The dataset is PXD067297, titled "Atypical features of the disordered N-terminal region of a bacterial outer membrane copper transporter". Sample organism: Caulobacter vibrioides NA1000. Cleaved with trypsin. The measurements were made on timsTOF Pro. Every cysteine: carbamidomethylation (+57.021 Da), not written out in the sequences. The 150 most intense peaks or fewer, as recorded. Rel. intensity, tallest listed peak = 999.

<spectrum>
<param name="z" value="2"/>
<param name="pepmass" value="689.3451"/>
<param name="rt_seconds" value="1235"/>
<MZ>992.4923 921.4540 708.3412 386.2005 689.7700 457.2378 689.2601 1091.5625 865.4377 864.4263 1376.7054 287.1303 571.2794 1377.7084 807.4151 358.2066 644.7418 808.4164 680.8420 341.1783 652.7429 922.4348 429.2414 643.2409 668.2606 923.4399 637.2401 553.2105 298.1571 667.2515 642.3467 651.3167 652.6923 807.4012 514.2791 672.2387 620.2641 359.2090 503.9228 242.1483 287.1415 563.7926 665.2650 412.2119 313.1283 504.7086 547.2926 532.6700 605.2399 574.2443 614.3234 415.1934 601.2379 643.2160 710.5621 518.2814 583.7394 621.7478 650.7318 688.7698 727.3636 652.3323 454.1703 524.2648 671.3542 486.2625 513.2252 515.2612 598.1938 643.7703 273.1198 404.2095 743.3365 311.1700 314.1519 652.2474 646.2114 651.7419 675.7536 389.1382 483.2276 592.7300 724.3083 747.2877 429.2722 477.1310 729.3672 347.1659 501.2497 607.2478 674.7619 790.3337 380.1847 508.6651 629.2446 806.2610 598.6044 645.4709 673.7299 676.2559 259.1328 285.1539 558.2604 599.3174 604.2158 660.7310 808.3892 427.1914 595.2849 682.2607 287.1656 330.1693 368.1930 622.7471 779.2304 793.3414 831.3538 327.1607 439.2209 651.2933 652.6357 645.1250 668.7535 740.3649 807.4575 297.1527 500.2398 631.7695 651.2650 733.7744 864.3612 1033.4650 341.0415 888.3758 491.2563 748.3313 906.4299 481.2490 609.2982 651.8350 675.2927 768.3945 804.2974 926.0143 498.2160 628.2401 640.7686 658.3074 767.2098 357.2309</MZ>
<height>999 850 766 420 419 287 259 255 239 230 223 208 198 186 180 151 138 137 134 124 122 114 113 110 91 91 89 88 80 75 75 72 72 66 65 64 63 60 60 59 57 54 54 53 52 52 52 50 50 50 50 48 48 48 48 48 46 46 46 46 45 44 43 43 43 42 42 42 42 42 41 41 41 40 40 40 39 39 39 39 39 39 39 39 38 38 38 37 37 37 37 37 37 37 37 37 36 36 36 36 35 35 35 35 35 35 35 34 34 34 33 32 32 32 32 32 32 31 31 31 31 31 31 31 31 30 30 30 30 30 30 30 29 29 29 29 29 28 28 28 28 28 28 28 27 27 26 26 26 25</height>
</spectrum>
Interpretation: SGAAVAGGVGGANYAR [0.90]
Modifications: none
Monoisotopic mass: 1376.6797 Da
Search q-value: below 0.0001
From protein: Killing protein CdzD (cdzD, A0A0H3J1I9)
Residues: 23-38
Taxon: Caulobacter vibrioides
Neutral mass: 1376.676 Da
Peak labels:
ion	m/z
y11	992.4923
y10	921.4540
y7	708.3412
b5	386.2005
b6	457.2378
y12	1091.5625
y9	864.4263
b4	287.1303
b8	571.2794
y8	807.4151
a5	358.2066
y8+i	808.4164
precursor-NH3^2	680.8420
a6	429.2414
y6	651.3167
a5+i	359.2090
int AAV	242.1483
b10	727.3636
b9-H2O	652.3323
y8^2	404.2095
int VAGG	285.1539
b5-H2O	368.1930
b6-H2O	439.2209